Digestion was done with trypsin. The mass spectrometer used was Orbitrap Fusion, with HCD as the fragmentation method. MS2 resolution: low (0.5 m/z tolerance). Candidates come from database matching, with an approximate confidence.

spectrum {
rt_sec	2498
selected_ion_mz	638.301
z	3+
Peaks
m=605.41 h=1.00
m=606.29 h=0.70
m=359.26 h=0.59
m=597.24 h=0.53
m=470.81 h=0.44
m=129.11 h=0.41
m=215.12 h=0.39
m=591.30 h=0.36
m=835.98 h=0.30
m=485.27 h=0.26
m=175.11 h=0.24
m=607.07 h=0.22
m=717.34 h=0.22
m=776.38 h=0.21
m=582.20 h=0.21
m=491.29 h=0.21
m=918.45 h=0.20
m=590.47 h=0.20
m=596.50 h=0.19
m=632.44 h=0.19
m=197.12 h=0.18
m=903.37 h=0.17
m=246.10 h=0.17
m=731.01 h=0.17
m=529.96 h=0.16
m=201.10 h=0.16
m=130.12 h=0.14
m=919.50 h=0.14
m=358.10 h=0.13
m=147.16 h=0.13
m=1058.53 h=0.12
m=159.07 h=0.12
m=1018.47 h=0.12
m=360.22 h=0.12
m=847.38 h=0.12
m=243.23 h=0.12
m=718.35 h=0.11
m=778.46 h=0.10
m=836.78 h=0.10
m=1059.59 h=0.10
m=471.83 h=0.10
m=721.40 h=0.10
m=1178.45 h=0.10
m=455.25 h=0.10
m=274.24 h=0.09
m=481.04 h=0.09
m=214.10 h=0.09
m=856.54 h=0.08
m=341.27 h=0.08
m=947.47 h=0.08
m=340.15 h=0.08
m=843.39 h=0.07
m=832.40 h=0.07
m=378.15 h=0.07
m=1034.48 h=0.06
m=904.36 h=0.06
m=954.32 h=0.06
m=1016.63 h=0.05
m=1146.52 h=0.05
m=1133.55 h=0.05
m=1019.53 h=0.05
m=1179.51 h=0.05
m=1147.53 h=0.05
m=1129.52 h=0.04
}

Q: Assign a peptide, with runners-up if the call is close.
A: EIDDFFKADDPESTKR (confidence 0.99)

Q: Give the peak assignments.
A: y1 = 175.11 | a2 = 215.12 | b2 = 243.23 | y4(2+) = 246.10 | b3-H2O = 340.15 | b3 = 358.10 | y6(2+) = 359.26 | b4-H2O = 455.25 | y12(3+) = 481.04 | y4 = 491.29 | p-H2O(3+) = 632.44 | y6 = 717.34 | y6 isotope = 718.35 | y13(2+) = 778.46 | y7 = 832.40 | y14(2+) = 835.98 | y8 = 947.47 | y9 = 1018.47 | y9 isotope = 1019.53 | y10-NH3 = 1129.52 | y10 = 1146.52 | y10 isotope = 1147.53 | b10-H2O = 1178.45

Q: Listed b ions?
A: b2 and b3.

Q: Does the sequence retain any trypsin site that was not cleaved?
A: Yes; the enzyme missed 2, after K7 and K15.

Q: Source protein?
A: Ubiquitin-protein ligase E3B (UBE3B, Q7Z3V4), residues 56 to 71.